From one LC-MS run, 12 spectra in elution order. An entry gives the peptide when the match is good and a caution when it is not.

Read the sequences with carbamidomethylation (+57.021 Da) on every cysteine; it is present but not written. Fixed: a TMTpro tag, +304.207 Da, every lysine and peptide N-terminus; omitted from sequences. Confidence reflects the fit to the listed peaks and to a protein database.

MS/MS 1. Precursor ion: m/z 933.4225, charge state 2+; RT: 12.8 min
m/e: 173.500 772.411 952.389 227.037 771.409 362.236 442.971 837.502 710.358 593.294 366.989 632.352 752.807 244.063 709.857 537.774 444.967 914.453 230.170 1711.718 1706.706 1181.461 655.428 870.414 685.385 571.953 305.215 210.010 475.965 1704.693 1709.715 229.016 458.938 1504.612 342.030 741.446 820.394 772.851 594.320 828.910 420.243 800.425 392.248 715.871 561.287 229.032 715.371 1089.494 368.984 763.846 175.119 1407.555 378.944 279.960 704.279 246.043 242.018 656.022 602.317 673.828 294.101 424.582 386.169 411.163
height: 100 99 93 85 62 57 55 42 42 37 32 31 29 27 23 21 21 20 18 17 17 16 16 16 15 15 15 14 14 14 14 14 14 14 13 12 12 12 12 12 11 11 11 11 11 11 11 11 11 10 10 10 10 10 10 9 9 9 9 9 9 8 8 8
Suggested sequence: GPPEGGDGGGCGSGTGSR, 90%
Precursor mass error: +0.5 ppm
Intensity explained: 21%
Cleavages seen: 5 of 17
Annotation:
mz,ion
175.119,y1
952.389,y11
1181.461,y14
1407.555,y16
704.279,y16²⁺
1504.612,y17
752.807,y17²⁺
362.236,b1
685.385,b4
914.453,b7
411.163,y9-NH3²⁺
305.215,whole tag

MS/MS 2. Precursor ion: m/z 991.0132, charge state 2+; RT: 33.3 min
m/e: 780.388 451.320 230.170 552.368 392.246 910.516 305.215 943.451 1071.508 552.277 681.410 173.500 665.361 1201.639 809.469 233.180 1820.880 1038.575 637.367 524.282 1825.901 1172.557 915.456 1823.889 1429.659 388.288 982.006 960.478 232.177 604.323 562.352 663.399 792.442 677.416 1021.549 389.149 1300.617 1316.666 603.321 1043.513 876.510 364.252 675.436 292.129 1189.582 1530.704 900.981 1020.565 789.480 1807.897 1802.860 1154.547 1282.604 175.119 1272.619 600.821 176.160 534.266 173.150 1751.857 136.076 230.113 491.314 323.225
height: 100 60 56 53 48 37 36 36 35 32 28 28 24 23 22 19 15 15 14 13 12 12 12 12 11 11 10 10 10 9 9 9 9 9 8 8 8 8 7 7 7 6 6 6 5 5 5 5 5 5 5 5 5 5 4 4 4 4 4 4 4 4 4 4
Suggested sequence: SCLDYQTQETK, 99%
Precursor mass error: -0.0 ppm
Intensity explained: 73%
Cleavages seen: 10 of 10
Annotation:
mz,ion
451.320,y1
552.368,y2
681.410,y3
809.469,y4
910.516,y5
1038.575,y6
1201.639,y7
1316.666,y8
392.246,b1
552.277,b2
665.361,b3
780.388,b4
943.451,b5
1071.508,b6
1172.557,b7
1300.617,b8
1429.659,b9
1530.704,b10
663.399,y3-H2O
792.442,y4-NH3
1020.565,y6-H2O
1021.549,y6-NH3
534.266,b2-H2O
1154.547,b7-H2O
1282.604,b8-H2O
364.252,a1
524.282,a2
637.367,a3
915.456,a5
1043.513,a6
1272.619,a8
982.006,precursor-H2O²⁺
230.113,int. QT
292.129,int. YQ
389.149,int. CLD
136.076,Y immonium
305.215,whole tag

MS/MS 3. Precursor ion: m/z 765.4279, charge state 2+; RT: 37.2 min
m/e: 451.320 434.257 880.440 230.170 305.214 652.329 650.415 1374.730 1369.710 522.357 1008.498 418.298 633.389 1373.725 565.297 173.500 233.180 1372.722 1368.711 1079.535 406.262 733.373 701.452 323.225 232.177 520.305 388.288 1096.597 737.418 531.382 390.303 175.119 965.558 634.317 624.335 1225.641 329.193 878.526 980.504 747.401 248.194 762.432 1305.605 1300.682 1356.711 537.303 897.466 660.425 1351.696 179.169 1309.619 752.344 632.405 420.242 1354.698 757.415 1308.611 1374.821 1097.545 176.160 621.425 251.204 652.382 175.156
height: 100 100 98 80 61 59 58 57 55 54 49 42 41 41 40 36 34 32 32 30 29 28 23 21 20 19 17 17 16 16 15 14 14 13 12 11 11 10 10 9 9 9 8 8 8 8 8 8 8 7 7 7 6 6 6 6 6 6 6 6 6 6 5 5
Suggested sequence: EMSIDQAK, 98%
Precursor mass error: -0.2 ppm
Intensity explained: 51%
Cleavages seen: 6 of 7
Annotation:
mz,ion
451.320,y1
522.357,y2
650.415,y3
878.526,y5
965.558,y6
1096.597,y7
434.257,b1
565.297,b2
652.329,b3
880.440,b5
1008.498,b6
1079.535,b7
632.405,y3-H2O
633.389,y3-NH3
634.317,b3-H2O
747.401,b4-H2O
406.262,a1
537.303,a2
624.335,a3
980.504,a6
305.214,whole tag

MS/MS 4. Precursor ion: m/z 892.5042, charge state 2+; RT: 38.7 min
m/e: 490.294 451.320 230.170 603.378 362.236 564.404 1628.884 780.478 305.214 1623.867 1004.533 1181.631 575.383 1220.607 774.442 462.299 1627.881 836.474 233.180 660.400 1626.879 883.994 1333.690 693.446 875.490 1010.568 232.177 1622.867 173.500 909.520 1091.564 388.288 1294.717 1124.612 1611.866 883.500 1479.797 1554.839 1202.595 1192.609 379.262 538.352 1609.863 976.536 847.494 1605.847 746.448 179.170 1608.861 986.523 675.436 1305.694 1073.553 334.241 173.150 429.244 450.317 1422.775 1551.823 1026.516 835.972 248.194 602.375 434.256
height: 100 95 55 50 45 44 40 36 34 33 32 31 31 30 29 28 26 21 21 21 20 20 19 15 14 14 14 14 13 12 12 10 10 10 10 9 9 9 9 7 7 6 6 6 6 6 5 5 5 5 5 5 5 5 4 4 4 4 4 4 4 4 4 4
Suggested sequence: GQIGNTESELK, 99%
Precursor mass error: -1.9 ppm
Intensity explained: 69%
Cleavages seen: 10 of 10
Annotation:
mz,ion
451.320,y1
564.404,y2
693.446,y3
780.478,y4
909.520,y5
1010.568,y6
1124.612,y7
1181.631,y8
1294.717,y9
1422.775,y10
362.236,b1
490.294,b2
603.378,b3
660.400,b4
774.442,b5
875.490,b6
1004.533,b7
1091.564,b8
1220.607,b9
1333.690,b10
675.436,y3-H2O
986.523,b7-H2O
1073.553,b8-H2O
1202.595,b9-H2O
334.241,a1
462.299,a2
575.383,a3
746.448,a5
847.494,a6
976.536,a7
1192.609,a9
1305.694,a10
883.500,precursor-H2O²⁺
883.994,precursor-NH3²⁺
305.214,whole tag

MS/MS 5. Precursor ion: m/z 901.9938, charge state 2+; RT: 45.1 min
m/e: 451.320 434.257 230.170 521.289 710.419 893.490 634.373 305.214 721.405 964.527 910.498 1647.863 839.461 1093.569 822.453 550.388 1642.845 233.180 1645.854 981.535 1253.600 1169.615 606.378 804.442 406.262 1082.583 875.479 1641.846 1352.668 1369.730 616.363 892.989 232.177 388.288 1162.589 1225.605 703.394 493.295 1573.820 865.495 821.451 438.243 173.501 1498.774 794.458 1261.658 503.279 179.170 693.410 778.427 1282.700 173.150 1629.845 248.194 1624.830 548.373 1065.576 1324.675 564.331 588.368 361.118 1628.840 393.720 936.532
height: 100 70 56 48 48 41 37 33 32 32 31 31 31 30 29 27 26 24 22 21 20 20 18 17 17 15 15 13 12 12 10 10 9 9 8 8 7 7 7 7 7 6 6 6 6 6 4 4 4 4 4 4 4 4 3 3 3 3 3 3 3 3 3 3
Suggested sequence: ESLSTAAECVK, 99%
Precursor mass error: -0.6 ppm
Intensity explained: 76%
Cleavages seen: 10 of 10
Annotation:
mz,ion
451.320,y1
550.388,y2
710.419,y3
839.461,y4
910.498,y5
981.535,y6
1082.583,y7
1169.615,y8
1282.700,y9
1369.730,y10
434.257,b1
521.289,b2
634.373,b3
721.405,b4
822.453,b5
893.490,b6
964.527,b7
1093.569,b8
1253.600,b9
1352.668,b10
821.451,y4-H2O
503.279,b2-H2O
616.363,b3-H2O
703.394,b4-H2O
804.442,b5-H2O
875.479,b6-H2O
406.262,a1
493.295,a2
606.378,a3
693.410,a4
794.458,a5
865.495,a6
936.532,a7
1065.576,a8
1225.605,a9
1324.675,a10
892.989,precursor-H2O²⁺
361.118,int. AEC
305.214,whole tag

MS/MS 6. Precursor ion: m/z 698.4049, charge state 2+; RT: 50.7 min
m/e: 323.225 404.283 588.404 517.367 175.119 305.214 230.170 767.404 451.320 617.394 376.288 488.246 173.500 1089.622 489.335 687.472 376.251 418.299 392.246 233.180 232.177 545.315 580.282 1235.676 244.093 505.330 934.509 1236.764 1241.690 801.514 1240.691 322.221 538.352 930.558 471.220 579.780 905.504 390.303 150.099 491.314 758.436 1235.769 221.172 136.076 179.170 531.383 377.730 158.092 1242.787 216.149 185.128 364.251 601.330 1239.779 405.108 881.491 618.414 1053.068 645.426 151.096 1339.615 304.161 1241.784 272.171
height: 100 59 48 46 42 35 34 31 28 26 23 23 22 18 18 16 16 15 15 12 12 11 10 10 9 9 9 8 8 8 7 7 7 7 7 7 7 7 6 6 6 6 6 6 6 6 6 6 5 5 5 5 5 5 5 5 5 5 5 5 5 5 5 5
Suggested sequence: SVFSGYK, 55%
Annotation:
mz,ion
451.320,y1
758.436,y4
905.504,y5
392.246,b1
491.314,b2
364.251,a1
136.076,Y immonium
305.214,whole tag

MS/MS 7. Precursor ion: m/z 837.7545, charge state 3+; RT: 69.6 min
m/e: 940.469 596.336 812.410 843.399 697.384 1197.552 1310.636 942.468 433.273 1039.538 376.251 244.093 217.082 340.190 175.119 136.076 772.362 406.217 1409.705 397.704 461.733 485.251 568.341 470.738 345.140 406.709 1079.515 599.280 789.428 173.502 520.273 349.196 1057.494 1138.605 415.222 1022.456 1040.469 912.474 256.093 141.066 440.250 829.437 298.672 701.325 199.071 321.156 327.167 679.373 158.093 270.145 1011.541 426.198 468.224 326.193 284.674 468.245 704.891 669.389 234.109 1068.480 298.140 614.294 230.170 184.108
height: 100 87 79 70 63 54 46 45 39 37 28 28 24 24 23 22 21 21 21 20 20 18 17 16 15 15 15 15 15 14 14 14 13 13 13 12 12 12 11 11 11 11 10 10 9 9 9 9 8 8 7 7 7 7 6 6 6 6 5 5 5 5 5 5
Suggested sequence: SFGTDFVILEDSICYERR, 60%
Annotation:
mz,ion
175.119,y1
596.336,b3
697.384,b4
812.410,b5
158.093,y1-NH3
679.373,b4-H2O
568.341,a3
669.389,a4
136.076,Y immonium

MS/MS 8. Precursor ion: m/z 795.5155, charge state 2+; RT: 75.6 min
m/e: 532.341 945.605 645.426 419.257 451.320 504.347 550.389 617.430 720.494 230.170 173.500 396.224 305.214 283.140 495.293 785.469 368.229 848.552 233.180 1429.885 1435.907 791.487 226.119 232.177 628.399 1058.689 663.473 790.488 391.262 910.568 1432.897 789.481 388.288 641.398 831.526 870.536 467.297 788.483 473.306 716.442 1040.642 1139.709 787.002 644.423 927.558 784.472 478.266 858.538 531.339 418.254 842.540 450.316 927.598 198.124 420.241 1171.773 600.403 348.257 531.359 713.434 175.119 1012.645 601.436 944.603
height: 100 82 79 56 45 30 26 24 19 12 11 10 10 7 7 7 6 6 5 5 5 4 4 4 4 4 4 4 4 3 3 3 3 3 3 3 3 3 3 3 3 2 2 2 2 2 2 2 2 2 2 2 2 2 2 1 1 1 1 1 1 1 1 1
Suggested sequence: NLIPQGIVK, 99%
Precursor mass error: +0.2 ppm
Intensity explained: 83%
Cleavages seen: 8 of 8
Annotation:
mz,ion
451.320,y1
550.389,y2
663.473,y3
720.494,y4
848.552,y5
945.605,y6
473.306,y6²⁺
1058.689,y7
1171.773,y8
419.257,b1
532.341,b2
645.426,b3
870.536,b5
927.558,b6
1040.642,b7
1139.709,b8
831.526,y5-NH3
628.399,b3-NH3
391.262,a1
504.347,a2
617.430,a3
842.540,a5
1012.645,a7
787.002,precursor-NH3²⁺
198.124,int. PQ-CO
226.119,int. PQ
283.140,int. PQG
396.224,int. IPQG
495.293,int. PQGIV
305.214,whole tag

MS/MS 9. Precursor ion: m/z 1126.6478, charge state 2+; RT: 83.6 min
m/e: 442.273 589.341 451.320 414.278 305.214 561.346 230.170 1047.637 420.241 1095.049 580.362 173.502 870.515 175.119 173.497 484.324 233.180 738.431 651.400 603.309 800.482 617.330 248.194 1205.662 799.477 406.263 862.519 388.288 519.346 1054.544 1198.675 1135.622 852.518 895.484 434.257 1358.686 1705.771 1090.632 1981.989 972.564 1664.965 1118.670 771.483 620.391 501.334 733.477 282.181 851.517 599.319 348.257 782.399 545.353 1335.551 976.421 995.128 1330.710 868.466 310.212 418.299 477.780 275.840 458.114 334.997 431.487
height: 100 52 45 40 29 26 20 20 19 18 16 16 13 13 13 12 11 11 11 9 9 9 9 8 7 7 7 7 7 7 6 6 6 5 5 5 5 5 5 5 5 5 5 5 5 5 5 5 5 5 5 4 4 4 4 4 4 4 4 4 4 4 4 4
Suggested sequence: TITLEVEPRDTIEK, 85%
Precursor mass error: -4.9 ppm
Intensity explained: 18%
Cleavages seen: 8 of 13
Annotation:
mz,ion
451.320,y1
580.362,y2
406.263,b1
519.346,b2
620.391,b3
733.477,b4
862.519,b5
1090.632,b7
501.334,b2-H2O
305.214,whole tag

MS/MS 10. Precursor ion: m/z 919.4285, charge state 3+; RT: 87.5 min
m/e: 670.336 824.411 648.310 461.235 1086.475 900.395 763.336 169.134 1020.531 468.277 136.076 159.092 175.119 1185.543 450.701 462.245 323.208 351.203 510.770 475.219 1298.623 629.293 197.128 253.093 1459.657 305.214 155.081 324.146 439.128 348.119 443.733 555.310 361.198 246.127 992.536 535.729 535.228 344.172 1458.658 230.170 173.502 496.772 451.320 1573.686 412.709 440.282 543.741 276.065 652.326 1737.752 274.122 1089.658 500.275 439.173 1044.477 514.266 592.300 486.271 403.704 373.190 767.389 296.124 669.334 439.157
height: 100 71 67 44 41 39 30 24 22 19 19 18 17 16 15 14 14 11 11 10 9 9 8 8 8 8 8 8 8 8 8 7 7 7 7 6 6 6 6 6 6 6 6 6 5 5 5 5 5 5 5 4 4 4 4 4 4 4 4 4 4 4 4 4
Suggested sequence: YSDPGPVYDCLVWHDGETWR, 99%
Precursor mass error: -0.9 ppm
Intensity explained: 83%
Cleavages seen: 17 of 19
Annotation:
mz,ion
175.119,y1
361.198,y2
462.245,y3
648.310,y5
763.336,y6
900.395,y7
450.701,y7²⁺
1086.475,y8
543.741,y8²⁺
1185.543,y9
1573.686,y12
468.277,b1
555.310,b2
670.336,b3
767.389,b4
824.411,b5
1020.531,b7
1298.623,b9
1458.658,b10
344.172,y2-NH3
535.228,y8-NH3²⁺
652.326,b3-H2O
440.282,a1
992.536,a7
155.081,int. PG
169.134,int. PV-CO
197.128,int. PV
246.127,int. CL-CO
253.093,int. HD
274.122,int. CL
276.065,int. DC
324.146,int. WH
351.203,int. PGPV
373.190,int. CLV
439.128,int. YDC
439.157,int. HDGE
439.173,int. WHD
475.219,int. PVYD
514.266,int. PGPVY
629.293,int. PGPVYD
136.076,Y immonium
159.092,W immonium
305.214,whole tag
535.729,y8-NH3²⁺ iso1
1459.657,b10 iso1

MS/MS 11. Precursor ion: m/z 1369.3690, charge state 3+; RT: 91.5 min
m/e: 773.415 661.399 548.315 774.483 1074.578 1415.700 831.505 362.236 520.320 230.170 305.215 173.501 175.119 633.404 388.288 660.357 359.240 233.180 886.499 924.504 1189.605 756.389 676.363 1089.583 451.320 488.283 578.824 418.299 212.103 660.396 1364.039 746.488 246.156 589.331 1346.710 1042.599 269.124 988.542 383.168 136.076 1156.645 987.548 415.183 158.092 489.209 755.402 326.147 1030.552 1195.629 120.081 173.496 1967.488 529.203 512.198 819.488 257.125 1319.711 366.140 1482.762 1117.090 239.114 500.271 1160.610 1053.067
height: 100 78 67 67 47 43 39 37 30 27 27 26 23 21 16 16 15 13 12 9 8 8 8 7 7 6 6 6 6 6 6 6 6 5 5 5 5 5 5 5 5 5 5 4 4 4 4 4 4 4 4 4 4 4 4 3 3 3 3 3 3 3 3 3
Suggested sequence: GWLLGPNNYYSFASQQQKPEDSTIPSTELAR, 99%
Precursor mass error: -4.6 ppm
Intensity explained: 80%
Cleavages seen: 24 of 30
Annotation:
mz,ion
175.119,y1
246.156,y2
359.240,y3
488.283,y4
589.331,y5
676.363,y6
773.415,y7
886.499,y8
987.548,y9
1074.578,y10
1189.605,y11
1415.700,y13
924.504,y14²⁺
988.542,y15²⁺
1195.629,y19²⁺
362.236,b1
548.315,b2
661.399,b3
774.483,b4
831.505,b5
1042.599,b7
1156.645,b8
1319.711,b9
1482.762,b10
158.092,y1-NH3
755.402,y7-H2O
756.389,y7-NH3
520.320,a2
633.404,a3
746.488,a4
212.103,int. PN
257.125,int. QQ
269.124,int. GPN
326.147,int. PNN
383.168,int. GPNN
415.183,int. PSTE
489.209,int. PNNY
120.081,F immonium
136.076,Y immonium
305.215,whole tag

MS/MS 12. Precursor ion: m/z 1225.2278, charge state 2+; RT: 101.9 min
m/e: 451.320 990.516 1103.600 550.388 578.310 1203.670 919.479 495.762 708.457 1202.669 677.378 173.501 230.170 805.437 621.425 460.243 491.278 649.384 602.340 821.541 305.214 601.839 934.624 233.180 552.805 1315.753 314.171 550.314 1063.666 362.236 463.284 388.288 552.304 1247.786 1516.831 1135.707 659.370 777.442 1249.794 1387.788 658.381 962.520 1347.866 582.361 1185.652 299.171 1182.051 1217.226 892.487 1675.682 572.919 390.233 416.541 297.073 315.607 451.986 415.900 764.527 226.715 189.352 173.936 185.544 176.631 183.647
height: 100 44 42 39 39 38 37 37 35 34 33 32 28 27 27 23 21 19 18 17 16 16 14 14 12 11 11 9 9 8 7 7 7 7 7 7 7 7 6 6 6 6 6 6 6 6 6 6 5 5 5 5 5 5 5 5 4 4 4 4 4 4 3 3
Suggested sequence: GESVQNALVLAELLSAVK, 99%
Precursor mass error: -1.6 ppm
Intensity explained: 68%
Cleavages seen: 17 of 17
Annotation:
mz,ion
451.320,y1
550.388,y2
621.425,y3
708.457,y4
821.541,y5
934.624,y6
1063.666,y7
1247.786,y9
362.236,b1
491.278,b2
578.310,b3
677.378,b4
805.437,b5
919.479,b6
990.516,b7
1103.600,b8
1202.669,b9
1315.753,b10
659.370,b4-H2O
1185.652,b9-NH3
463.284,a2
550.314,a3
649.384,a4
777.442,a5
962.520,a7
299.171,int. NAL
314.171,int. LAE
305.214,whole tag
1203.670,b9 iso1

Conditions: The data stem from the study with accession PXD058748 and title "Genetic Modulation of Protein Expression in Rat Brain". Source species: Rattus norvegicus. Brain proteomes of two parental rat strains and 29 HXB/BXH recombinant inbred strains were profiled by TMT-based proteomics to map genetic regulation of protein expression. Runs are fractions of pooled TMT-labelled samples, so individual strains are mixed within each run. Conditions of this sample: material: whole brain. enzyme=trypsin. Instrument: Orbitrap Fusion, HCD.